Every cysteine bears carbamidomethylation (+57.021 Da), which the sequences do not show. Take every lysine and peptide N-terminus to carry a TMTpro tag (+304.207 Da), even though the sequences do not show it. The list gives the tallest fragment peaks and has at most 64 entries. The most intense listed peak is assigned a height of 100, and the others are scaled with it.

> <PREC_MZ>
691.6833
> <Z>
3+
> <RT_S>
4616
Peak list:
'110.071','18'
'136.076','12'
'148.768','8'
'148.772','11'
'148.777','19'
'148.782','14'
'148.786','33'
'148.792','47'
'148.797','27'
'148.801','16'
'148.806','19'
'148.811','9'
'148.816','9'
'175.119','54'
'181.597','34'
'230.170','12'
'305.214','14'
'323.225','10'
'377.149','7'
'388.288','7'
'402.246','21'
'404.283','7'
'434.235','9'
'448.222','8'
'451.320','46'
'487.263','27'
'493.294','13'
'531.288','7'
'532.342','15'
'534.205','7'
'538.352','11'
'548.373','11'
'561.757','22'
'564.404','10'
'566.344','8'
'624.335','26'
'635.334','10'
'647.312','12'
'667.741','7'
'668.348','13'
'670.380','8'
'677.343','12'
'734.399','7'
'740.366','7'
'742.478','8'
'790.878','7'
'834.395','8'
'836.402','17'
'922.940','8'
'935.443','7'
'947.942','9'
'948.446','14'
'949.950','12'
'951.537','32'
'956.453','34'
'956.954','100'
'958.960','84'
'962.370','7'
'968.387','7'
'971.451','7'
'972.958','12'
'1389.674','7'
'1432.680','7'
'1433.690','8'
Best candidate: TSMPYTDAVIHEVQR and a sodium ion in place of a proton (+21.982 Da), position not fixed by the fragments (probable, 90%)
From protein: Cytochrome P450 2F2 (Cyp2f2, P33267) | Protein positions: 344-358 | Protein's organism: Mus musculus | Measured neutral mass: 2072.028 Da
Fragment annotation: 110.071 imm. H, 136.076 imm. Y, 175.119 y1, 305.214 cleaved tag, 402.246 y3, 493.294 b2, 531.288 y4, 624.335 b3, 668.348 y5, 790.878 y13(2+), 834.395 y14(2+), 836.402 b12(2+), 951.537 y8, 1432.680 y12-17, 1433.690 y12-17 isotope

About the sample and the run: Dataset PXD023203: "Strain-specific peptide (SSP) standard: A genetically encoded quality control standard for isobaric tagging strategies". The sample was obtained from Mus musculus. Recorded for this sample: material: liver; mixed channels: liver from 8 mouse strains (129S1/SvImJ, A/J, C57BL/6J, CAST/EiJ, NOD/ShiLtJ, NZO/HlLtJ, PWK/PhJ, WSB/EiJ). The digestion used trypsin. The instrument was Orbitrap Eclipse, and the fragmentation method was HCD.